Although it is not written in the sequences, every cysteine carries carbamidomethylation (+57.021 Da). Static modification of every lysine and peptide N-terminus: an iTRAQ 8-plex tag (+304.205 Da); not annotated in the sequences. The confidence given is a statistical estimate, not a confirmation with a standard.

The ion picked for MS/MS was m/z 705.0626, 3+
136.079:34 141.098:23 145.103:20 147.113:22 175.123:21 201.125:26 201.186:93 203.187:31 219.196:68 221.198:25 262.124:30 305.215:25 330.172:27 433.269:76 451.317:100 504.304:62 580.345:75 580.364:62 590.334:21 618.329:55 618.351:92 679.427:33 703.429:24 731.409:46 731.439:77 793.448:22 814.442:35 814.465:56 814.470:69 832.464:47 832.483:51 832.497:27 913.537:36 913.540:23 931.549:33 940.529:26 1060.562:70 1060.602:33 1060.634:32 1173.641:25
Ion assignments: whole tag (305.215), b1 (433.269), y1 (451.317), b2 (504.304), y2 (580.364), b3 (618.351), y3 (679.427), b4 (731.439), b5-H2O (814.470), y12-NH3²⁺ (832.464), b5 (832.483), b6-H2O (913.540), b6 (931.549), y5 (940.529), b7 (1060.602)
Hits: {"QANITVELFNVEK": "99%"}
PTMs: only the fixed ones; Formula: C81[13C]14H157N23[15N]2O28; Calculated monoisotopic mass: 2112.2040 Da; Precursor error: -18.0 ppm; Bonds covered: 11 of 12; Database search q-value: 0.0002; Protein's organism: Arachis hypogaea

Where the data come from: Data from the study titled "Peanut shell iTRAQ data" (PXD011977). Species: Arachis hypogaea. Sample details: run type: fraction series; material: shell; extract: high-pH reversed-phase peptide fraction; itraq channels: mixed treatment conditions. Proteolysis: trypsin. Measured on TripleTOF 5600.